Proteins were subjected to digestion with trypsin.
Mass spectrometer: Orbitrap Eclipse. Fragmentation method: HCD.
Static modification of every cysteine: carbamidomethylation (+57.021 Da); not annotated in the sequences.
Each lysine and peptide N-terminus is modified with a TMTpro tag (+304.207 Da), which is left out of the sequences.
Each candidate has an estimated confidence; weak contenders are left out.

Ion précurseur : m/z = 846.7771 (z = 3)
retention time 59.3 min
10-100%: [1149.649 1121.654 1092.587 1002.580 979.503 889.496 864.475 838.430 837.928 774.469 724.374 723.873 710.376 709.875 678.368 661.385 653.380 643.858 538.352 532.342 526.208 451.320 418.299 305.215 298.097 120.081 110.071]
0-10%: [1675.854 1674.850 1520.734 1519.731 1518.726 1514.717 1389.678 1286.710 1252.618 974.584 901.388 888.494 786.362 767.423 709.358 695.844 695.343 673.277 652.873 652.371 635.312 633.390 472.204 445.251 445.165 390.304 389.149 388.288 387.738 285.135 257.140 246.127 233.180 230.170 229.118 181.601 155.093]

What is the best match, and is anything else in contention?
LNEIDLFHCIDPNDSK - firm, 99%

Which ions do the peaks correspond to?
mz,ion
451.320,y1
538.352,y2
653.380,y3
767.423,y4
864.475,y5
979.503,y6
1092.587,y7
1252.618,y8
1389.678,y9
695.343,y9²⁺
418.299,b1
532.342,b2
661.385,b3
774.469,b4
889.496,b5
1002.580,b6
1149.649,b7
1286.710,b8
643.858,b8²⁺
723.873,b9²⁺
1674.850,b11
837.928,b11²⁺
1518.726,y10-H2O
1519.731,y10-NH3
390.304,a1
633.390,a3
974.584,a6
1121.654,a7
229.118,internal ID
257.140,internal FH-CO
285.135,internal FH
298.097,internal HC
389.149,internal CID
445.165,internal FHC
472.204,internal NEID
526.208,internal HCID
110.071,Imm-H
120.081,Imm-F
305.215,intact tag
695.844,y9²⁺ M+1
724.374,b9²⁺ M+1
838.430,b11²⁺ M+1
1520.734,y10-NH3 M+1
1675.854,b11 M+1

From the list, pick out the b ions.
b1, b2, b3, b4, b5, b6, b7, b8, b9 and b11.